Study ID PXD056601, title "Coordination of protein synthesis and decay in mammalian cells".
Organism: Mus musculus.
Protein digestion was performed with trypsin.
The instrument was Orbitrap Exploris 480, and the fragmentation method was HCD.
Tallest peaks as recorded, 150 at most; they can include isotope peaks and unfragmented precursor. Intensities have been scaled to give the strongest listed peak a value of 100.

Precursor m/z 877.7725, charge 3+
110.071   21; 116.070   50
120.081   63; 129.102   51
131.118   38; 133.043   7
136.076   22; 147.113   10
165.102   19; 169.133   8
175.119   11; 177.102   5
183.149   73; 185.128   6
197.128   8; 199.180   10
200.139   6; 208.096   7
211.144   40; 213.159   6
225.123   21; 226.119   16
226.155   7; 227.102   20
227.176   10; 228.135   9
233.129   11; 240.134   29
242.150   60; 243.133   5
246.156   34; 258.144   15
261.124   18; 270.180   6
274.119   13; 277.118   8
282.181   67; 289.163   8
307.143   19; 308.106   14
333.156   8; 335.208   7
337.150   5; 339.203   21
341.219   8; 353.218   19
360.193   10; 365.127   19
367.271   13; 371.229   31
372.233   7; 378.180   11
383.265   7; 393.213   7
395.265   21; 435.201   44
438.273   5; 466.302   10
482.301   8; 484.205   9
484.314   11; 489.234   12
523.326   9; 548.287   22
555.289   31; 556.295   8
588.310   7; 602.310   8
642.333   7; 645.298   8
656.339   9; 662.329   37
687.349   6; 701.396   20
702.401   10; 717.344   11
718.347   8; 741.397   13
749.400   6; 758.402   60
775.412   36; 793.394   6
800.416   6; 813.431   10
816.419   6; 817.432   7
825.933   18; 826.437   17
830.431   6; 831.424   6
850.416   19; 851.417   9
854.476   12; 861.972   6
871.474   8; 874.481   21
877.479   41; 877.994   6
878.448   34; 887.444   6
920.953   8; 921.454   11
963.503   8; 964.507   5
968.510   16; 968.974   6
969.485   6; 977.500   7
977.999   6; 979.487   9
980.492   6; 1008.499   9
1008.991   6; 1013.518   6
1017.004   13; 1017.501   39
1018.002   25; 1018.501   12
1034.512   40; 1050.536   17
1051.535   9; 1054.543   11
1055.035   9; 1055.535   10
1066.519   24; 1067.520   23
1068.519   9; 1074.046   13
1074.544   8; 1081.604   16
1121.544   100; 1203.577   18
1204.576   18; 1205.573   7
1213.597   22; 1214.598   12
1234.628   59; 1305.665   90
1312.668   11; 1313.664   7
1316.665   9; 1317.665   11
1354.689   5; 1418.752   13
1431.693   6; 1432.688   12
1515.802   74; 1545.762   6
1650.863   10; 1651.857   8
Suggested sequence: FC[Carbamidomethyl]GFQVLEPQLVYSIGHTPPDAR
Probability correct: 0.99
Other contenders: -
Modified residues: carbamidomethylation on C2
Mass error: +0.2 ppm
Intensity explained: 16%
Bond coverage: 13 of 22
Species: Mus musculus
Fragment matches: [(175.12, "y1"), (246.16, "y2"), (555.29, "y5"), (656.34, "y6"), (793.39, "y7"), (850.42, "y8"), (963.50, "y9"), (1050.54, "y10"), (1213.60, "y11"), (1312.67, "y12"), (1650.86, "y15"), (825.93, "y15++"), (308.11, "b2"), (365.13, "b3"), (979.49, "b17-H2O++"), (110.07, "H immonium"), (120.08, "F immonium"), (133.04, "C(cam) immonium"), (136.08, "Y immonium"), (556.30, "y5 13C"), (826.44, "y15++ 13C"), (851.42, "y8 13C"), (964.51, "y9 13C"), (1051.54, "y10 13C"), (1214.60, "y11 13C"), (1313.66, "y12 13C"), (1651.86, "y15 13C")]
Likely also present: EKLILPYVELDLHSYDLGIENR, charge 3, m/z 877.13; its peaks: b2 258.14, y2 289.16, b3 371.23, b4 484.31, y5 588.31, y6 701.40, y7 816.42, y9 1066.52, y10 1203.58, y11 1316.67, y12 1431.69